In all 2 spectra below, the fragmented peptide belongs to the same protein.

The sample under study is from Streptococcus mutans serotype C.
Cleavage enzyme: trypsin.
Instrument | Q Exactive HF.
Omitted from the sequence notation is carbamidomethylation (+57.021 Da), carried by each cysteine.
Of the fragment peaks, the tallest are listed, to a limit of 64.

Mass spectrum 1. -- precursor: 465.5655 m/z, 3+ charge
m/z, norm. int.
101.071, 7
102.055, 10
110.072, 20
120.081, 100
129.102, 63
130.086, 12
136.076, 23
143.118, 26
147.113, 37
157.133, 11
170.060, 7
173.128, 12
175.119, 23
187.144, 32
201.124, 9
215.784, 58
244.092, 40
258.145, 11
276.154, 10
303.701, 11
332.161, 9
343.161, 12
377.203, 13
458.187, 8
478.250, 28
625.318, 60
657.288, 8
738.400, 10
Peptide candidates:
1. NEVDQAIFTTEK (secure, 99%)
Fragment assignments:
  101.07 imm. Q
  102.06 imm. E
  120.08 imm. F
  129.10 y1-H2O
  130.09 y1-NH3
  147.11 y1
  244.09 b2
  258.15 y2-H2O
  276.15 y2
  343.16 b3
  377.20 y3
  458.19 b4
  478.25 y4
  625.32 y5
  657.29 b6
  738.40 y6

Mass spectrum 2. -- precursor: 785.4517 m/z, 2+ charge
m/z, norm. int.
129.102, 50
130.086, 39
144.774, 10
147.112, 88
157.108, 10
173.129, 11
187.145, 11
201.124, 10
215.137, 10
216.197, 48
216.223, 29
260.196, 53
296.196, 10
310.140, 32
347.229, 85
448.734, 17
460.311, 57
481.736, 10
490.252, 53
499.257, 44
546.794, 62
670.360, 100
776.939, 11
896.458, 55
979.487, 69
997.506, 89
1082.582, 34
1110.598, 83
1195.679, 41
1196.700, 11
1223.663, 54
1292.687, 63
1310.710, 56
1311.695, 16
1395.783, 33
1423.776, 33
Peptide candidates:
1. RQAVTNPETILSIK (secure, 99%)
Fragment assignments:
  129.10 y1-H2O
  130.09 y1-NH3
  147.11 y1
  173.13 int(VT-CO)
  187.15 int(TI-CO)
  201.12 int(VT)
  215.14 int(TI)
  260.20 y2
  347.23 y3
  448.73 b8^2
  460.31 y4
  490.25 b9-H2O^2
  499.26 b9^2
  546.79 b10-H2O^2
  670.36 b6
  776.94 precursor-NH3^2
  896.46 b8
  979.49 b9-H2O
  997.51 b9
  1110.60 b10
  1195.68 a11
  1196.70 y11-H2O
  1223.66 b11
  1292.69 b12-H2O
  1310.71 b12
  1395.78 y13-H2O
  1423.78 b13

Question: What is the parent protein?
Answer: Chaperone protein DnaK (dnaK, O06942).

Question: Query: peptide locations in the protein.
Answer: RQAVTNPETILSIK (55-68), NEVDQAIFTTEK (507-518).

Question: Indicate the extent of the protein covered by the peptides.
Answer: Covered: 26 of 612 residues = 4%.